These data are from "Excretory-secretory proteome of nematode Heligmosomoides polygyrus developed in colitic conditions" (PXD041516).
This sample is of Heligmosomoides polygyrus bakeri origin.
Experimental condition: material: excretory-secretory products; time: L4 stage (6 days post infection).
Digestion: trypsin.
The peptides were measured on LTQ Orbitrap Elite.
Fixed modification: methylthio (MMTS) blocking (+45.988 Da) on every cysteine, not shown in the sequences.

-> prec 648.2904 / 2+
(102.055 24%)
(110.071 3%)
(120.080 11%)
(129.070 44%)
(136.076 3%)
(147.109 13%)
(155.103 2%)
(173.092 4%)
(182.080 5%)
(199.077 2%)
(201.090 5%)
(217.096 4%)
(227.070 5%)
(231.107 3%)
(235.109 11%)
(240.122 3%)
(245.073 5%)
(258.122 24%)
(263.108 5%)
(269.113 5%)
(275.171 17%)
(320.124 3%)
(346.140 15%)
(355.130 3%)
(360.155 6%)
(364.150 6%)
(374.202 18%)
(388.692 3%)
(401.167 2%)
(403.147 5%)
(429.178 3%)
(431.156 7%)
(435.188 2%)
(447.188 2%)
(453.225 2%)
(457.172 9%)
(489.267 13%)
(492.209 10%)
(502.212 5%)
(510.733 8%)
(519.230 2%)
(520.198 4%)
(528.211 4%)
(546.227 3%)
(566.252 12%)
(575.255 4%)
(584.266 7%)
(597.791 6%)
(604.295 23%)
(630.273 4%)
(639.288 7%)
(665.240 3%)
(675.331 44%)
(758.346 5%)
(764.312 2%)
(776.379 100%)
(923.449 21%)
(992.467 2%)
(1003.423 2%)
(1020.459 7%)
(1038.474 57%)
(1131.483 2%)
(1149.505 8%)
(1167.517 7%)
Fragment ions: 275.171 -> y2 +QK, 489.267 -> y4 +DV, 604.295 -> y5 +D, 675.331 -> y6 +A, 776.379 -> y7 +T, 388.692 -> y7²⁺, 923.449 -> y8 +F, 1038.474 -> y9 +N[+0.9840], 1167.517 -> y10 +E, 584.266 -> y10²⁺, 453.225 -> y8-H2O²⁺, 1020.459 -> y9-H2O, 510.733 -> y9-H2O²⁺, 1149.505 -> y10-H2O, 575.255 -> y10-H2O²⁺, 639.288 -> parent-H2O²⁺, 173.092 -> int TA, 346.140 -> int N[+0.9840]FT-H2O, 364.150 -> int N[+0.9840]FT, 401.167 -> int ADDV, 403.147 -> int TADD, 435.188 -> int N[+0.9840]FTA, 102.055 -> Imm-E, 120.080 -> Imm-F
Plausible peptides:
#1 GAEN[+0.9840]FTADDVQK [99%]
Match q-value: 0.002 | Measured neutral mass: 1294.566 Da